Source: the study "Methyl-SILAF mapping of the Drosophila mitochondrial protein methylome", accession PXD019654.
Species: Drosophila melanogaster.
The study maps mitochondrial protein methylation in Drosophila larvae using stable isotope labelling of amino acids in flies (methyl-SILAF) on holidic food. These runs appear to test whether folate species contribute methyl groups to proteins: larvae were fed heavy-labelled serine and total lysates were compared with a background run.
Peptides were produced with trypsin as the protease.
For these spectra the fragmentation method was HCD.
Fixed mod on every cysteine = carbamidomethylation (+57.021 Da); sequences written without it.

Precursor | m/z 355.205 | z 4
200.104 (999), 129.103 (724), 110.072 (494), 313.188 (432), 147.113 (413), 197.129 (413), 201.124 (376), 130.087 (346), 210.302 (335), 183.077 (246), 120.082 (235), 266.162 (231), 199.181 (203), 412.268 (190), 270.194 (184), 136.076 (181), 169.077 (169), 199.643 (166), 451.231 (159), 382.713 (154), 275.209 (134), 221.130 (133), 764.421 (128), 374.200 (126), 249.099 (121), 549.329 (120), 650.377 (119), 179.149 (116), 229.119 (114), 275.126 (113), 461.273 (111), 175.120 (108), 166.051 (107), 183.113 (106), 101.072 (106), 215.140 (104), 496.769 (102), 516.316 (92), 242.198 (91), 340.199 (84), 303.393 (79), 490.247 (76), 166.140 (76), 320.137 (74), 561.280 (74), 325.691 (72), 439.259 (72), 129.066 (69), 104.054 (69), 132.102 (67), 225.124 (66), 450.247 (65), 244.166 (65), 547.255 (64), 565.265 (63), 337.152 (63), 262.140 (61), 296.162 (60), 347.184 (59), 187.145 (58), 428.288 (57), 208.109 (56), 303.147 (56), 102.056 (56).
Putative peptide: AQLIDLNTHHKK
Estimated probability: 99%
Alternative assignments: -
Mods: none
Elemental formula: C62H104N20O18
Intensity explained: 56%
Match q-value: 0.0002
Organism: Drosophila melanogaster
Precursor neutral mass: 1416.791 Da
Annotation: 147.11 y1 +K | 275.21 y2 +K | 412.27 y3 +H | 549.33 y4 +H | 650.38 y5 +T | 325.69 y5++ | 764.42 y6 +N | 382.71 y6++ | 439.26 y7++ +L | 496.77 y8++ +D | 200.10 b2 +AQ | 313.19 b3 +L | 129.10 y1-H2O | 130.09 y1-NH3 | 374.20 y6-NH3++ | 183.08 b2-NH3 | 296.16 b3-NH3 | 201.12 internal ID-CO | 229.12 internal ID | 266.16 internal HK | 275.13 internal HH | 101.07 immonium Q | 110.07 immonium H